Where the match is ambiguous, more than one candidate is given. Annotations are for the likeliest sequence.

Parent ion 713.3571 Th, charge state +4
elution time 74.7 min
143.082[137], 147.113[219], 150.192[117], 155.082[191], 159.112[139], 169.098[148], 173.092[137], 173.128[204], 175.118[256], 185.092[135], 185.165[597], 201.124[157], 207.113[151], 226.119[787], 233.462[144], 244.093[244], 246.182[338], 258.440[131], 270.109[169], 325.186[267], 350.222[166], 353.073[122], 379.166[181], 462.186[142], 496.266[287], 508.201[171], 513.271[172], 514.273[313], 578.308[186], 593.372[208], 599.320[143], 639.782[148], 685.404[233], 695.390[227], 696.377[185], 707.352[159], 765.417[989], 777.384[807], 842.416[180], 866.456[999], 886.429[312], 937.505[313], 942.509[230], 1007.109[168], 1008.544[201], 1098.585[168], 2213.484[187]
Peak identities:
ion	m/z
y1 +K	147.113
y2 +V	246.182
y5 +SFI	593.372
y7 +GD	765.417
y8 +T	866.456
y9 +A	937.505
y10 +A	1008.544
b3 +VIH	350.222
b8	942.509
b10^2 +VN	578.308
b12^2 +EE	707.352
b16^2	886.429
y10-NH3^2	496.266
b14-H2O^2	777.384
a2	185.165
int(AA)	143.082
int(AT-H2O)	155.082
int(AT)	173.092
int(NE)	244.093
Likeliest peptide: VIHKSYVDVNEEGTEAAAATGDSFIVK
Probability: 0.90
Next best: n/a
Molecular formula: C125H196N32O44
Error: -3.2 ppm
Share of listed intensity explained: 55%
Bond coverage: 12 of 26
From protein: Serpin B7 (SERPINB11, F6YAV2)
Organism: Equus caballus
Measured neutral mass: 2849.399 Da
Residues whose order the peaks leave open: V1-H3, K4-D8, V9-N10, G13-A16, G21-D22, S23-I25

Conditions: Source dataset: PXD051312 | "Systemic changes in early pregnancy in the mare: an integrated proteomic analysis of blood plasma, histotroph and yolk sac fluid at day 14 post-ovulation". Material from Equus caballus was analysed. The study examines systemic proteome changes in early equine pregnancy by comparing blood plasma from pregnant and non-pregnant Thoroughbred mares at day 14 after ovulation. Plasma results were aligned with proteomes of uterine fluid (histotroph) and conceptus yolk sac fluid from 14-day pregnant mares. Proteolytic enzyme: trypsin. Method used for fragmentation: HCD.